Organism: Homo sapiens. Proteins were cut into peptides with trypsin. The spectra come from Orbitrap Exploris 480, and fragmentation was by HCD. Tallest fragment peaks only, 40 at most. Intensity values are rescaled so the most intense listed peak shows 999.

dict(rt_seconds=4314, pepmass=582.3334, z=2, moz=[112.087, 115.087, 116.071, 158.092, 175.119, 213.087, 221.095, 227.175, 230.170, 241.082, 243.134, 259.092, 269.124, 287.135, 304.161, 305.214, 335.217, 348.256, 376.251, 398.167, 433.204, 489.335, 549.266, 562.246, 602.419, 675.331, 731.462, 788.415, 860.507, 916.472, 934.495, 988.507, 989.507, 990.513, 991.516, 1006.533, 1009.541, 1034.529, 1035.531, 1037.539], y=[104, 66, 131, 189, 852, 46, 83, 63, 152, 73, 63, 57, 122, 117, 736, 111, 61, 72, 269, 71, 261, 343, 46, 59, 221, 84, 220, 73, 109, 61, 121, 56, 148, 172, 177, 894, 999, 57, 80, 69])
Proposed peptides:
1) [TMTpro]-ALLEEER, likely
2) [TMTpro]-AIIEEER, unlikely
3) [TMTpro]-ALIEEER, unlikely
The sequence fits with Ile and with Leu.
Marked peaks, taking the likeliest candidate: immonium R-NH3 112.087 | y1-NH3 158.092 | y1 175.119 | internal-LL 227.175 | internal-EE-H2O 241.082 | internal-LE 243.134 | internal-EE 259.092 | y2-NH3 287.135 | y2 304.161 | intact tag 305.214 | a1 348.256 | b1 376.251 | y3 433.204 | b2 489.335 | y4 562.246 | b3 602.419 | y5 675.331 | b4 731.462 | y6 788.415 | b5 860.507